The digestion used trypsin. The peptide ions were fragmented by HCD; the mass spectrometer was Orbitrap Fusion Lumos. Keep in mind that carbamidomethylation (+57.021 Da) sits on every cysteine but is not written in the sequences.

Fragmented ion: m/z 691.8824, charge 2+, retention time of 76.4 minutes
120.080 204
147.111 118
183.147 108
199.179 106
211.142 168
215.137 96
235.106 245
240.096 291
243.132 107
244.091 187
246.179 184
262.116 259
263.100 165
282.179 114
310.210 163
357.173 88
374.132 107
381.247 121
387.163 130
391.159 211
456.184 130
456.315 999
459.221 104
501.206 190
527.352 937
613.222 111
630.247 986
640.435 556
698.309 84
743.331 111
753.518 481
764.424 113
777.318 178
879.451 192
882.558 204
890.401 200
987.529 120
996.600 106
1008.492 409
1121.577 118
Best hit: [-18.0106]-EQFNELIAPLVK
Chance of being right: 75%
Alternatives: something else (25%)
Precursor neutral mass: 1381.750 Da
Assignments: 147.111 (y1), 246.179 (y2), 456.315 (y4), 527.352 (y5), 640.435 (y6), 753.518 (y7), 882.558 (y8), 996.600 (y9), 240.096 (b2), 387.163 (b3), 501.206 (b4), 630.247 (b5), 743.331 (b6), 613.222 (b5-NH3), 183.147 (internal PL-CO), 211.142 (internal PL), 215.137 (internal EL-CO), 243.132 (internal EL), 244.091 (internal NE), 262.116 (internal FN), 282.179 (internal IAP), 310.210 (internal PLV), 357.173 (internal NEL), 381.247 (internal APLV), 391.159 (internal FNE), 120.080 (imm F)